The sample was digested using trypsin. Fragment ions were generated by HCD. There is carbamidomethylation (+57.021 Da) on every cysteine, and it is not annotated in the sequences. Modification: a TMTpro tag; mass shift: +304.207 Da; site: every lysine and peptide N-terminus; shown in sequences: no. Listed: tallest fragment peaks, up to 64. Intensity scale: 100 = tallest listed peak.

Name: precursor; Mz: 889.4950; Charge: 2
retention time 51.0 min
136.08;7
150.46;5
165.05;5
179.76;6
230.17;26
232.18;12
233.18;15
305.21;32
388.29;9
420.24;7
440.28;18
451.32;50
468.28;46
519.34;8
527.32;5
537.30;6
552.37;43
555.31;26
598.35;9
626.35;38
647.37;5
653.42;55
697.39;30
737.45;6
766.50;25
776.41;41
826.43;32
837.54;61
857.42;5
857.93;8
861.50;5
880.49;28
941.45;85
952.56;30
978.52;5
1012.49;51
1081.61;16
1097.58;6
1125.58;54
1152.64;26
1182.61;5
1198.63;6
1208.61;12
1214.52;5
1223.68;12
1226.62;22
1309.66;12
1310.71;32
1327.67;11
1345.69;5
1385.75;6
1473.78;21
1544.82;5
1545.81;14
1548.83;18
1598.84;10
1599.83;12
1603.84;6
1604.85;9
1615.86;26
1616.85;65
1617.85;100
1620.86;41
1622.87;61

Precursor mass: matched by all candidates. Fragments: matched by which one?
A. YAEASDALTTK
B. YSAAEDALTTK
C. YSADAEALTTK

B, that is, YSAAEDALTTK.

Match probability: 99%
Labelled peaks: 136.08 imm Y, 305.21 intact tag, 440.28 a1, 451.32 y1, 468.28 b1, 527.32 a2, 537.30 b2-H2O, 552.37 y2, 555.31 b2, 598.35 a3, 626.35 b3, 653.42 y3, 697.39 b4, 766.50 y4, 826.43 b5, 837.54 y5, 880.49 p-H2O^2, 941.45 b6, 952.56 y6, 1012.49 b7, 1081.61 y7, 1097.58 a8, 1125.58 b8, 1152.64 y8, 1198.63 a9, 1208.61 b9-H2O, 1223.68 y9, 1226.62 b9, 1309.66 b10-H2O, 1310.71 y10, 1327.67 b10